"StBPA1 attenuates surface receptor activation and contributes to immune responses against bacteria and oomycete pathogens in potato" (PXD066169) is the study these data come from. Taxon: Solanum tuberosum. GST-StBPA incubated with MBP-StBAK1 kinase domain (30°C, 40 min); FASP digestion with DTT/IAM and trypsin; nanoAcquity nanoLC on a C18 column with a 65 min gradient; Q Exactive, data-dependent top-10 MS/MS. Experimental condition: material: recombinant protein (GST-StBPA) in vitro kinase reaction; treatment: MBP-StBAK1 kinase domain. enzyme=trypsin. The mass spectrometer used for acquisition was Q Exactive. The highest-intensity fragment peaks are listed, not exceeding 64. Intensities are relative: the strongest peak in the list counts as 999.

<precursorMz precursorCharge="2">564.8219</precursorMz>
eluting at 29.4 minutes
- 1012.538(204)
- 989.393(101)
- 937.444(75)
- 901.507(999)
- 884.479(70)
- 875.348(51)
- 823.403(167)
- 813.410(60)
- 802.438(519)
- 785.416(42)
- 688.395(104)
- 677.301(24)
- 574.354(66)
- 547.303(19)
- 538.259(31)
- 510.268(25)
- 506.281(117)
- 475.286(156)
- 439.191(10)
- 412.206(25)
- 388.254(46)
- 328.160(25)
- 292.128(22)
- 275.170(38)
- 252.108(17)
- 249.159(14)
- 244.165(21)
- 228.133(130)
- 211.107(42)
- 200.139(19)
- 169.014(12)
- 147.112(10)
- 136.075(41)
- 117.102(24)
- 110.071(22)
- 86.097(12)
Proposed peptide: VQVNNVSLGAK, confident, 99%
Chemical formula: C48H85N15O16
Calculated mass: 1127.6299 Da
Mass error: -0.6 ppm
Share of listed intensity explained: 78%
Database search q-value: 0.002
Measured neutral mass: 1127.629 Da
What each peak is: 86.097 is L/I immonium, 147.112 is y1, 200.139 is a2, 211.107 is b2-NH3, 228.133 is b2, 275.170 is y3, 328.160 is internal VNN, 388.254 is y4, 475.286 is y5, 506.281 is y10-H2O^2+, 538.259 is b5-NH3, 574.354 is y6, 688.395 is y7, 785.416 is y8-NH3, 802.438 is y8, 884.479 is y9-NH3, 901.507 is y9, 1012.538 is y10-NH3